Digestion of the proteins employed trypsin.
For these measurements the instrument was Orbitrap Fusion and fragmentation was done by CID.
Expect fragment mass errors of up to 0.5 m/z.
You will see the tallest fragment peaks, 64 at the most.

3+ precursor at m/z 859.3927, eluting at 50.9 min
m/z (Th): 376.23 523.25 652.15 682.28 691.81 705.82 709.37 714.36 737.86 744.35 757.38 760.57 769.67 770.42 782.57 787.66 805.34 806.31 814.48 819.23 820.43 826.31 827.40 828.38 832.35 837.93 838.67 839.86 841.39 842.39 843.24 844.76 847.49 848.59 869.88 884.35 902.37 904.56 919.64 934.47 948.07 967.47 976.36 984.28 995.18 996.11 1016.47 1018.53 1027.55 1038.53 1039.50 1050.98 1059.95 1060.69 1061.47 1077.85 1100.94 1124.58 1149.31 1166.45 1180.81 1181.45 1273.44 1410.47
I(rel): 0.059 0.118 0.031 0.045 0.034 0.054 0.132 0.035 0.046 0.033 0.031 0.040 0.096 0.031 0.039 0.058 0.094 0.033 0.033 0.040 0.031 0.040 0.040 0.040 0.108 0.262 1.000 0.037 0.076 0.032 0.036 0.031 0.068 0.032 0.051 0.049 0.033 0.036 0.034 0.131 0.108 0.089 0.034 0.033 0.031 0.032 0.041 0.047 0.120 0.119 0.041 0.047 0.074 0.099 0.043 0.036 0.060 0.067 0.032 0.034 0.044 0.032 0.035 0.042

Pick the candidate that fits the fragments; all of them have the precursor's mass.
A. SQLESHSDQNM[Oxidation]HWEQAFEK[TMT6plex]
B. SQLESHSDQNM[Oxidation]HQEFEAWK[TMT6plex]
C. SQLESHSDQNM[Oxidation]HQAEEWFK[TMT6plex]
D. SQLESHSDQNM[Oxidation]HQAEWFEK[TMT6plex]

The answer is C, SQLESHSDQNM[Oxidation]HQAEEWFK[TMT6plex].

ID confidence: secure
Identified fragments:
  838.67 y4+ or y11-NH3++
  837.93 y11-H2O++
  709.37 y3+
  934.47 b16++
  1027.55 b17++
  1038.53 y6+
  523.25 y2+
  948.07 y13++
  769.67 b13++
  805.34 b14++
  967.47 y5+
  1059.95 y15++
  1124.58 y16++
  1100.94 b18++
  376.23 y1+
  705.82 b12++
  869.88 b15++
  884.35 b8+
  682.28 b6+
  1410.47 b12+
  1039.50 y6+ iso1
  1016.47 y14++
  904.56 y12++
  1273.44 b11+